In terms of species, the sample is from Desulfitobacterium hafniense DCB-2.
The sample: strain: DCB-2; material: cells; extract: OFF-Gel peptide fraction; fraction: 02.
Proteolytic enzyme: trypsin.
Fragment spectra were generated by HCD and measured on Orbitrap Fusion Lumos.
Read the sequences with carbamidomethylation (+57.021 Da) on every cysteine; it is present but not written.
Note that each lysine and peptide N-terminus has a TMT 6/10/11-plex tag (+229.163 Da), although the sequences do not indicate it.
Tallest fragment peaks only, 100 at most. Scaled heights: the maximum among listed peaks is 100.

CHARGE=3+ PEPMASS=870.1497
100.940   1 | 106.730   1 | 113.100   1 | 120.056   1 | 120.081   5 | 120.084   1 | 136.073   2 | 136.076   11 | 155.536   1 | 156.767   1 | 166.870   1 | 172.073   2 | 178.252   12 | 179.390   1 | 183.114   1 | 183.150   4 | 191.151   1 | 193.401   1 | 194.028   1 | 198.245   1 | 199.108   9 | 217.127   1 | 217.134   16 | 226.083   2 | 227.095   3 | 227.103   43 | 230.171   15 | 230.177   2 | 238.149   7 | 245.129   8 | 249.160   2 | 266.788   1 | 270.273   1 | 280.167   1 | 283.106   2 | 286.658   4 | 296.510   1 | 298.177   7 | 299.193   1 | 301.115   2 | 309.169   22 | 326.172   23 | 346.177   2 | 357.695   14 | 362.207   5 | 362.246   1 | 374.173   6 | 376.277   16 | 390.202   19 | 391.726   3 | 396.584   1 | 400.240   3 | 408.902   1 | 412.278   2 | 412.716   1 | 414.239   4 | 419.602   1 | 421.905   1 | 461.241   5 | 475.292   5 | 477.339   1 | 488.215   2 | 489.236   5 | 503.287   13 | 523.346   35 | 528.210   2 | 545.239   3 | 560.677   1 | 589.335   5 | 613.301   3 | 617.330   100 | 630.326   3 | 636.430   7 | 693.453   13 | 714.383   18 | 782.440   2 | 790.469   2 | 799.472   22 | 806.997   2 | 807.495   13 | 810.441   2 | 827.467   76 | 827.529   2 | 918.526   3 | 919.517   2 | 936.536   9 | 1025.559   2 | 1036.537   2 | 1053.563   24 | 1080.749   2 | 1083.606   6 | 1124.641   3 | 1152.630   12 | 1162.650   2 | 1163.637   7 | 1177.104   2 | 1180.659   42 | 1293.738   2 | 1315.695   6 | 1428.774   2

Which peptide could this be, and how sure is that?
CINPLPEVYIPFENGIFK (99%)

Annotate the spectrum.
mz,ion
376.277,y1
523.346,y2
636.430,y3
693.453,y4
807.495,y5
936.536,y6
1083.606,y7
1180.659,y8
1293.738,y9
390.202,b1
503.287,b2
617.330,b3
714.383,b4
827.467,b5
1053.563,b7
1152.630,b8
1315.695,b9
1428.774,b10
790.469,y5-NH3
918.526,y6-H2O
919.517,y6-NH3
1162.650,y8-H2O
1163.637,y8-NH3
810.441,b5-NH3
1036.537,b7-NH3
362.207,a1
475.292,a2
589.335,a3
799.472,a5
1124.641,a8
172.073,internal NG
199.108,internal PE-CO
217.134,internal PF-CO
227.103,internal PE
245.129,internal PF
283.106,internal ENG-H2O
301.115,internal ENG
326.172,internal PEV
374.173,internal PFE
488.215,internal PFEN
489.236,internal PEVY
545.239,internal PFENG
120.081,Imm-F
136.076,Imm-Y
230.171,tag ion

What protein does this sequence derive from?
Molybdopterin oxidoreductase (Dhaf_3471, B8FQ28), residues 603 to 620.

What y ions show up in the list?
y1, y2, y3, y4, y5, y6, y7, y8 and y9.

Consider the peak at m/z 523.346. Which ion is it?
The ion y2 gives the peak at m/z 523.346; it corresponds to the last 2 residues (FK), charge 1+.

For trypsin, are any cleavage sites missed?
No missed cleavages.